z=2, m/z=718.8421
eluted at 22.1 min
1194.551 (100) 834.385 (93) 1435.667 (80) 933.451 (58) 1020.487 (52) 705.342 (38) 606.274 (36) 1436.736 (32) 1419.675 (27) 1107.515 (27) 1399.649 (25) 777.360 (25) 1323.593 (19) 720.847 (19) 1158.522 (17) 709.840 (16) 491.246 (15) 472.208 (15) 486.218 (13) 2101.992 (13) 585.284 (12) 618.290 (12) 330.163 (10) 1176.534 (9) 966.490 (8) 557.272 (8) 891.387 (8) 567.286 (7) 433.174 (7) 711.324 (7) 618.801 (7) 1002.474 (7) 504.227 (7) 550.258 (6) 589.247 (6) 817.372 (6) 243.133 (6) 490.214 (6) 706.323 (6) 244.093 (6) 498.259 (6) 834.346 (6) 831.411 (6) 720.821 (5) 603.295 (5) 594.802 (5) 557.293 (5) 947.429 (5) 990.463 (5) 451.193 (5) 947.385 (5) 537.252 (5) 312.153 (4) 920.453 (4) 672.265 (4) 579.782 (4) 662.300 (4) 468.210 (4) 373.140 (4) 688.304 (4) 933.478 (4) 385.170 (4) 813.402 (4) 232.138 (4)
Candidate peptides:
1. LESSSVEVDNETK, probability 99%
Modifications: none
Mass error: +1.3 ppm
Cleavages seen: 9 of 12
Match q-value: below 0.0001
Residues the ladder does not order: N10-K13
Peak identities: 243.133 b2; 244.093 int NE; 312.153 b3-H2O; 330.163 b3; 486.218 b5-H2O; 491.246 y4; 504.227 b5; 585.284 b6-H2O; 589.247 y5-NH3; 603.295 b6; 606.274 y5; 662.300 y12²⁺; 705.342 y6; 709.840 p-H2O²⁺; 813.402 b8-H2O; 831.411 b8; 834.385 y7; 933.451 y8; 1002.474 y9-H2O; 1020.487 y9; 1107.515 y10; 1176.534 y11-H2O; 1194.551 y11; 1323.593 y12

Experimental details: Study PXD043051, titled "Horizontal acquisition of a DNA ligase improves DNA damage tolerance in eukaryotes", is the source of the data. The biological material was derived from Adineta vaga. The sample: material: whole animal soluble protein extract. Cleaved with trypsin. Mass spectrometer: timsTOF Pro.